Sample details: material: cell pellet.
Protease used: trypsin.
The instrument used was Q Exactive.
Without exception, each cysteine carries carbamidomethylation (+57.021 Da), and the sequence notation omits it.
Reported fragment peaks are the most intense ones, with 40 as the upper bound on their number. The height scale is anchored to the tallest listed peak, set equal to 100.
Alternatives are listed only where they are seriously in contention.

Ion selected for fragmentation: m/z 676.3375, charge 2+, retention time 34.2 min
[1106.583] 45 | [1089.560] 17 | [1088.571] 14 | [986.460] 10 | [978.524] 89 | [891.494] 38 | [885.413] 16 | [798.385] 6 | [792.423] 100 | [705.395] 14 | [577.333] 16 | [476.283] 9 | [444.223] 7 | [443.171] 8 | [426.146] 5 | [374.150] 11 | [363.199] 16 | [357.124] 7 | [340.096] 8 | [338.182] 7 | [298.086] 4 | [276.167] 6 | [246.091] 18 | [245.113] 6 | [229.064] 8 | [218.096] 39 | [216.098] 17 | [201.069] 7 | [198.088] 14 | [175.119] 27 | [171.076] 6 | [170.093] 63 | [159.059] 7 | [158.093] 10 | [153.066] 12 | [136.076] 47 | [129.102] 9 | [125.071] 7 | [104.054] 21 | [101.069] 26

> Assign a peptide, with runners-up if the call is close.
NMQSVSQTLSTR (99%)

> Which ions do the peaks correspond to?
792.423: y(7), 978.524: y(9), 1106.583: y(10), 218.096: a(2), 891.494: y(8), 175.119: y(1), 104.054: M immonium, 246.091: b(2), 216.098: internal QS, 1089.560: y(10)-NH3, 577.333: y(5), 363.199: y(3), 1088.571: y(10)-H2O, 705.395: y(6), 198.088: internal QS-H2O, 374.150: b(3), 158.093: y(1)-NH3, 476.283: y(4), 229.064: b(2)-NH3, 443.171: b(4)-H2O, 357.124: b(3)-NH3, 276.167: y(2)